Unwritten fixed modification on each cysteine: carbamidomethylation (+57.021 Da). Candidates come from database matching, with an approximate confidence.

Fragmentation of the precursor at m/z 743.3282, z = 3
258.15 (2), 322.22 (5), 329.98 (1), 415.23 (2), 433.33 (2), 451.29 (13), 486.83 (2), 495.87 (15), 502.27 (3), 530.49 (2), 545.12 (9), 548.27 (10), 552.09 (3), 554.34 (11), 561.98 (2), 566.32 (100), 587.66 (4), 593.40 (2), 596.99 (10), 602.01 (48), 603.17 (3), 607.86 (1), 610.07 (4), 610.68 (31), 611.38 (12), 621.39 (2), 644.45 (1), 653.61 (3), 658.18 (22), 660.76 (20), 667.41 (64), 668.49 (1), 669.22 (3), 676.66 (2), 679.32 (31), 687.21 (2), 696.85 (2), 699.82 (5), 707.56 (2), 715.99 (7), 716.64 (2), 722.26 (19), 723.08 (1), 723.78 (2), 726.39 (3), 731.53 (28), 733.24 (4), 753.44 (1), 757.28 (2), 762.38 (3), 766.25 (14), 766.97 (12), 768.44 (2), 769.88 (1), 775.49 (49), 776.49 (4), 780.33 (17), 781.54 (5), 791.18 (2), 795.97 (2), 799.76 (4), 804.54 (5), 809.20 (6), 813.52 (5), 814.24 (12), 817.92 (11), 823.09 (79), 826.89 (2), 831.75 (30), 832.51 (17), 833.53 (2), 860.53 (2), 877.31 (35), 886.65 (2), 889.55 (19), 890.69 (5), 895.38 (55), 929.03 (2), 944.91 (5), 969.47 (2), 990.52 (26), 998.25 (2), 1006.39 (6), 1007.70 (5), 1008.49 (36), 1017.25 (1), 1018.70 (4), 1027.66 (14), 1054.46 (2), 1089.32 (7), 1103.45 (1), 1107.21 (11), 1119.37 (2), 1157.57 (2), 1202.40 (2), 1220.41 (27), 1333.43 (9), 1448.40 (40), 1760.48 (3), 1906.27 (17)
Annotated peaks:
m/z 322.22: y2 +M(ox)R
m/z 451.29: y3 +E
m/z 566.32: y4 +D
m/z 679.32: y5 +L
m/z 780.33: y6 +T
m/z 895.38: y7 +D
m/z 1008.49: y8 +L
m/z 814.24: y13(2+)
m/z 877.31: b7
m/z 1006.39: b8 +E
m/z 554.34: b9(2+) +T
m/z 1220.41: b10 +I
m/z 610.68: b10(2+)
m/z 667.41: b11(2+) +L
m/z 775.49: b13(2+) +DT
m/z 831.75: b14(2+) +L
m/z 889.55: b15(2+) +D
m/z 1027.66: b17(2+) +EM(ox)
m/z 548.27: y4-H2O
m/z 762.38: y6-H2O
m/z 660.76: y16-H2O(3+)
m/z 1089.32: b9-H2O
m/z 545.12: b9-H2O(2+)
m/z 1202.40: b10-H2O
m/z 602.01: b10-H2O(2+)
m/z 658.18: b11-H2O(2+)
m/z 715.99: b12-H2O(2+)
m/z 766.25: b13-H2O(2+)
m/z 823.09: b14-H2O(2+)
m/z 944.91: b16-H2O(2+)
m/z 990.52: y16-H2O(2+) or y8-H2O
Candidate: DDVRDM(ox)EETILDTLDEM(ox)R (confidence 99%)
Molecular formula: C88H146N24O39S2 | Precursor error: +0.3 ppm | Explained intensity: 70% | Backbone bonds with an ion: 12 of 17 | From protein: Major ampullate spidroin 3C variant 1 (MaSp3C1, A0A8X6USJ2) | Species: Nephila pilipes | Order taken from the database: D1-D5, M6-E7

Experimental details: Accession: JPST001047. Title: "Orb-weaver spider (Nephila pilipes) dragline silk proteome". Origin (species): Nephila pilipes. Recorded for this sample: material: dragline silk. Peptides were generated by digestion with trypsin. Spectra were acquired on LTQ Orbitrap. MS2 resolution: low (0.5 m/z tolerance).